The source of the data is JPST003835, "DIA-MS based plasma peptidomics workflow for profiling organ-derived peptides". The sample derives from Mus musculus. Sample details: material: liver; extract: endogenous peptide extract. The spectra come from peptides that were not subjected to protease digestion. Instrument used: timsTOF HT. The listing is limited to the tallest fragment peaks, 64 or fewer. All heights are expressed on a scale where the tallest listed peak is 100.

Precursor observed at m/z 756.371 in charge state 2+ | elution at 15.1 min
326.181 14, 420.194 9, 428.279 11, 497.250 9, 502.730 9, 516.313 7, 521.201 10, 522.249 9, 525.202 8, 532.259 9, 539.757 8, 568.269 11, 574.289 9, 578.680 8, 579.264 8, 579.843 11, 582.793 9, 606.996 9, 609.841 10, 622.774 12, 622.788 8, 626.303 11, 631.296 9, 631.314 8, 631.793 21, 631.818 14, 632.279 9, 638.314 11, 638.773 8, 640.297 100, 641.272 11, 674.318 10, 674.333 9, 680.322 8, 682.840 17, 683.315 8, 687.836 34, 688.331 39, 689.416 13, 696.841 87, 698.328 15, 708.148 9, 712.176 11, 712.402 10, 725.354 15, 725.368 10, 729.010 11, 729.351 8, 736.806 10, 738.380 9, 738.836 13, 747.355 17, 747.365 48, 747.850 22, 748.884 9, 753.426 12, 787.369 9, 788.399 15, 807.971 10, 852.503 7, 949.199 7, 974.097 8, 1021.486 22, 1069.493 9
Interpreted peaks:
638.314  y7+
725.354  y8+ +S
1021.486  b9+
539.757  b10++ +G
568.269  b11++ +G
640.297  b13++ +GS
696.841  b14++ +L
502.730  b9-NH3++
631.296  b13-H2O++
687.836  b14-H2O++
688.331  b14-NH3++
747.365  parent-H2O++
747.850  parent-NH3++
Likeliest peptide: RAAKMNDSFGGGSLT
Match confidence: 99%
Intensity explained: 44%
Cleavages seen: 7 of 14
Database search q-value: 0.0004
From protein: ATP synthase F(1) complex subunit alpha, mitochondrial (Atp5f1a, Q03265)
Protein positions: 351-365
Taxon: Mus musculus
Order taken from the database: R1-D7, G12-S13